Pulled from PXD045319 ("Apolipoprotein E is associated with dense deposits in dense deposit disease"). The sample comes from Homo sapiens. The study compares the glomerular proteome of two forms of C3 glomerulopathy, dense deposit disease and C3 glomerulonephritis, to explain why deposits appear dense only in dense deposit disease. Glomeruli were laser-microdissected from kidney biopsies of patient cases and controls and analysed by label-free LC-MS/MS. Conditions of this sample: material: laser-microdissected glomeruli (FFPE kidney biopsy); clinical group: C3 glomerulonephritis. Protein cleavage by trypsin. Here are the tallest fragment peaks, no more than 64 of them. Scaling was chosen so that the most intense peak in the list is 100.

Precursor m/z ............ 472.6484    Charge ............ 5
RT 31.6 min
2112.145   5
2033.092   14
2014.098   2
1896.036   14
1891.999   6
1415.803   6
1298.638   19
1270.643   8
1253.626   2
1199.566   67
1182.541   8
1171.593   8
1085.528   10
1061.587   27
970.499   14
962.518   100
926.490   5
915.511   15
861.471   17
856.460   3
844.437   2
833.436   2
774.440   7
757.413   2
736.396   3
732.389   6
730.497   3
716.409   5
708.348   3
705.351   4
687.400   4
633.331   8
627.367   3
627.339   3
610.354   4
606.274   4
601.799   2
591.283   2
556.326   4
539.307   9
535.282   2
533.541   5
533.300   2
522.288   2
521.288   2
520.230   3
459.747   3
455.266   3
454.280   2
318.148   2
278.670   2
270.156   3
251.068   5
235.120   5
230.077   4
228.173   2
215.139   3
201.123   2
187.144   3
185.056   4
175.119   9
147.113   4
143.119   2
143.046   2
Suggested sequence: DNPHSHRIQNVVTSFAPQRR, firm, 99%
Mods: none
Elemental formula: C100H159N37O30
Calculated monoisotopic mass: 2358.2054 Da
Precursor mass error: +0.1 ppm
Matched intensity: 68%
Backbone bonds with an ion: 12 of 19
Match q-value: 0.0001
Observed mass: 2358.206 Da
Stretches of unproven order: D1-N2, S5-Q9, P17-R19
Peak assignments:
2112.145   5 = y(18)-H2O+
2033.092   14 = y(17)+
2014.098   2 = unassigned
1896.036   14 = y(16)+
1891.999   6 = unassigned
1415.803   6 = unassigned
1298.638   19 = b(11)+
1270.643   8 = a(11)+
1253.626   2 = unassigned
1199.566   67 = b(10)+
1182.541   8 = b(10)-NH3+
1171.593   8 = unassigned
1085.528   10 = b(9)+
1061.587   27 = y(9)+
970.499   14 = unassigned
962.518   100 = y(8)+
926.490   5 = unassigned
915.511   15 = unassigned
861.471   17 = y(7)+
856.460   3 = unassigned
844.437   2 = y(7)-NH3+
833.436   2 = unassigned
774.440   7 = y(6)+
757.413   2 = y(6)-NH3+
736.396   3 = unassigned
732.389   6 = unassigned
730.497   3 = unassigned
716.409   5 = unassigned
708.348   3 = unassigned
705.351   4 = unassigned
687.400   4 = unassigned
633.331   8 = unassigned
627.367   3 = y(5)+
627.339   3 = unassigned
610.354   4 = unassigned
606.274   4 = unassigned
601.799   2 = unassigned
591.283   2 = b(10)-H2O++
556.326   4 = unassigned
539.307   9 = y(4)-NH3+
535.282   2 = unassigned
533.541   5 = unassigned
533.300   2 = unassigned
522.288   2 = y(9)-H2O++
521.288   2 = unassigned
520.230   3 = unassigned
459.747   3 = unassigned
455.266   3 = internal IQNV
454.280   2 = unassigned
318.148   2 = unassigned
278.670   2 = y(4)++
270.156   3 = y(4)-NH3++
251.068   5 = unassigned
235.120   5 = internal PH
230.077   4 = b(2)+
228.173   2 = unassigned
215.139   3 = unassigned
201.123   2 = internal VT
187.144   3 = unassigned
185.056   4 = unassigned
175.119   9 = y(1)+
147.113   4 = unassigned
143.119   2 = unassigned
143.046   2 = unassigned